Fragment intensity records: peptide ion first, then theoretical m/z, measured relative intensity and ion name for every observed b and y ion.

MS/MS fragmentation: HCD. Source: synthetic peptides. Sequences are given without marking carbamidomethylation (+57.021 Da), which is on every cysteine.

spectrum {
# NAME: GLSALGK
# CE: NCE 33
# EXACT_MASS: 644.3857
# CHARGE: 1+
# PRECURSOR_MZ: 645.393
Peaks
	147.113 = 719 <y1>
	171.113 = 359 <b2>
	204.134 = 842 <y2>
	258.145 = 404 <b3>
	317.218 = 999 <y3>
	329.182 = 898 <b4>
	388.255 = 236 <y4>
	442.266 = 213 <b5>
	475.287 = 404 <y5>
}

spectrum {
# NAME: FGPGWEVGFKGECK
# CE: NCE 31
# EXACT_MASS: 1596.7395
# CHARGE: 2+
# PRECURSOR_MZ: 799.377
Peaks
	147.113 = 50 <y1>
	205.097 = 30 <b2>
	307.143 = 240 <y2>
	359.171 = 70 <b4>
	493.208 = 220 <y4>
	545.251 = 90 <b5>
	620.295 = 60 <y10 2+>
	621.302 = 130 <y5>
	646.309 = 30 <b12 2+>
	648.806 = 60 <y11 2+>
	674.293 = 70 <b6>
	697.332 = 999 <y12 2+>
	725.843 = 380 <y13 2+>
	768.371 = 90 <y6>
	773.362 = 90 <b7>
	825.392 = 509 <y7>
	830.383 = 10 <b8>
	924.461 = 360 <y8>
	1053.503 = 390 <y9>
	1105.547 = 10 <b10>
	1239.583 = 130 <y10>
	1291.611 = 70 <b12>
	1296.604 = 120 <y11>
	1393.657 = 30 <y12>
}

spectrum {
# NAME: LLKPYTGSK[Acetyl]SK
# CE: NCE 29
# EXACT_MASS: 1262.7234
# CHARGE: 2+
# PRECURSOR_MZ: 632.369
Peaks
	147.113 = 30 <y1>
	227.175 = 50 <b2>
	234.145 = 20 <y2>
	355.270 = 20 <b3>
	455.237 = 50 <y8 2+>
	519.285 = 420 <y9 2+>
	548.304 = 40 <y5>
	575.827 = 20 <y10 2+>
	649.352 = 70 <y6>
	812.415 = 50 <y7>
	909.468 = 999 <y8>
	1037.563 = 80 <y9>
}

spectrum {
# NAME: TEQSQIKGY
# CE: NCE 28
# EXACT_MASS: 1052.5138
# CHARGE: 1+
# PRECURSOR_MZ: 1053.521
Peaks
	231.098 = 60 <b2>
	359.156 = 300 <b3>
	367.198 = 579 <y3>
	446.188 = 190 <b4>
	480.282 = 310 <y4>
	574.247 = 759 <b5>
	608.340 = 100 <y5>
	687.331 = 999 <b6>
	695.372 = 200 <y6>
	815.426 = 150 <b7>
	823.431 = 130 <y7>
	872.447 = 490 <b8>
	952.473 = 40 <y8>
}

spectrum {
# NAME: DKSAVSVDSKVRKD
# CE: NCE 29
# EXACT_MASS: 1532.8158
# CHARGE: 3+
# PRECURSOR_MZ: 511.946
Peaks
	244.129 = 149 <b2>
	331.161 = 54 <b3>
	366.722 = 283 <y6 2+>
	402.198 = 27 <b4>
	418.241 = 40 <y3>
	424.235 = 40 <y7 2+>
	517.285 = 135 <y9 2+>
	566.820 = 108 <y10 2+>
	602.338 = 175 <y11 2+>
	636.849 = 81 <b12 2+>
	645.854 = 999 <y12 2+>
	687.367 = 40 <b7>
	732.436 = 54 <y6>
	802.394 = 81 <b8>
	847.463 = 122 <y7>
	1033.564 = 40 <y9>
}